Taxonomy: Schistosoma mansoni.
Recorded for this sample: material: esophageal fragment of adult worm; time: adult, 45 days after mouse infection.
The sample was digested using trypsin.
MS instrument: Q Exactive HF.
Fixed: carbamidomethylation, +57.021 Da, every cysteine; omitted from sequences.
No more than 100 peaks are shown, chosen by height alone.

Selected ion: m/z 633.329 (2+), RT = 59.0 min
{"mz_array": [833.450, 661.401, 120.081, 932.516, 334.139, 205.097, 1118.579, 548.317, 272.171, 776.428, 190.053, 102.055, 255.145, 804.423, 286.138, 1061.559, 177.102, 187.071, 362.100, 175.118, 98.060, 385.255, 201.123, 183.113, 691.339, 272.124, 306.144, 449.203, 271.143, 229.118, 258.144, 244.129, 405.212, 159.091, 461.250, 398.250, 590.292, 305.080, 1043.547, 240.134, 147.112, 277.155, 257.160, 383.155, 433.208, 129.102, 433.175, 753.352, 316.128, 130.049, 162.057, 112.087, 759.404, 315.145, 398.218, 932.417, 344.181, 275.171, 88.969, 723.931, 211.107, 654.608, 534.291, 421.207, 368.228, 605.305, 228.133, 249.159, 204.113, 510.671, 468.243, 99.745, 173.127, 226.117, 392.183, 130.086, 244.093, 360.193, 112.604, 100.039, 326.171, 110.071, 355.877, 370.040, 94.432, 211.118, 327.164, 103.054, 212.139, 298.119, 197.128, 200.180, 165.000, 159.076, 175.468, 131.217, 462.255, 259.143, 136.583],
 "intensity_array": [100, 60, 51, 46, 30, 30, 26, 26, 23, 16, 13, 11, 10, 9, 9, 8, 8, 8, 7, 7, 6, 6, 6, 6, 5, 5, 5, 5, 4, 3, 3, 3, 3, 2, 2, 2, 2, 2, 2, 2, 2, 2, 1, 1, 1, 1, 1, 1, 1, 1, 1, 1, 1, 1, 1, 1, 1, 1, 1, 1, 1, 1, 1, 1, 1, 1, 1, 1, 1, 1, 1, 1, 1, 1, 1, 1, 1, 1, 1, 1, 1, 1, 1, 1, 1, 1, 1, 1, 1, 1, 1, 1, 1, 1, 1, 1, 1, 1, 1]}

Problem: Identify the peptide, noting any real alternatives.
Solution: FGEVGDIYIPR
Match probability: 0.99

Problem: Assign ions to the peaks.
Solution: 175.118 (y1 +R), 272.171 (y2 +P), 385.255 (y3 +I), 548.317 (y4 +Y), 661.401 (y5 +I), 776.428 (y6 +D), 833.450 (y7 +G), 932.516 (y8 +V), 1061.559 (y9 +E), 1118.579 (y10 +G), 205.097 (b2 +FG), 334.139 (b3 +E), 433.208 (b4 +V), 255.145 (y2-NH3), 368.228 (y3-NH3), 759.404 (y6-NH3), 1043.547 (y9-H2O), 316.128 (b3-H2O), 177.102 (a2), 306.144 (a3), 405.212 (a4), 159.076 (internal-GE-CO), 187.071 (internal-GE), 201.123 (internal-EV-CO), 211.107 (internal-EV-H2O), 229.118 (internal-EV), 249.159 (internal-IY-CO), 272.124 (internal-VGD), 277.155 (internal-IY), 286.138 (internal-GEV), 392.183 (internal-DIY), 449.203 (internal-GDIY), 102.055 (immonium E), 112.087 (immonium R-NH3), 120.081 (immonium F)